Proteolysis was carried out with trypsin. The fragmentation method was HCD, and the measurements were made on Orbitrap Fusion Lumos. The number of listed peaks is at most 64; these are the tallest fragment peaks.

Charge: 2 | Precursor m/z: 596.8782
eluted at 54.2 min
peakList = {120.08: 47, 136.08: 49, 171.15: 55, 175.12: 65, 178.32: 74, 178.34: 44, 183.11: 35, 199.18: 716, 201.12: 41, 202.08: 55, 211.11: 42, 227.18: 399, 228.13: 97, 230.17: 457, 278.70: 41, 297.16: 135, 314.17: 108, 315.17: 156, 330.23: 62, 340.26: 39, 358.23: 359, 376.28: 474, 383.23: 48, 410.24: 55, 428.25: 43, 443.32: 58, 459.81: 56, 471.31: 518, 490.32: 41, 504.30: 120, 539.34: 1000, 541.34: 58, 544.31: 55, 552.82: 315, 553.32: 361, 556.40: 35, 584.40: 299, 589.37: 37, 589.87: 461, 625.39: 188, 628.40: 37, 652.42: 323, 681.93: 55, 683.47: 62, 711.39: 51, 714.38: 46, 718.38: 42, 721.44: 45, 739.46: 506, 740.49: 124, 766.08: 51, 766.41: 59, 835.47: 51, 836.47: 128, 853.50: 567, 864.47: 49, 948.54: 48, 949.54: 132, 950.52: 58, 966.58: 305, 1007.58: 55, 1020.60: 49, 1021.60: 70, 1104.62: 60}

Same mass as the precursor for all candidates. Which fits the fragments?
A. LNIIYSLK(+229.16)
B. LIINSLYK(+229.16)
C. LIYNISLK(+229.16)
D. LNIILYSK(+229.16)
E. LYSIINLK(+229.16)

Answer: B, LIINSLYK(+229.16). Count the b and y ions that match: 3 for A, 9 for B, 3 for C, 3 for D and 1 for E.

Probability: 99%
Annotated peaks: 539.34 is y2; 199.18 is a2; 853.50 is y5; 739.46 is y4; 376.28 is y1; 230.17 is whole tag; 227.18 is b2; 652.42 is y3; 966.58 is y6; 315.17 is int(INS); 297.16 is int(INS-H2O); 836.47 is y5-NH3; 228.13 is int(IN); 541.34 is b5; 202.08 is int(NS); 136.08 is Y immonium; 721.44 is y4-H2O; 428.25 is int(IINS); 201.12 is int(SL); 340.26 is b3; 183.11 is int(SL-H2O)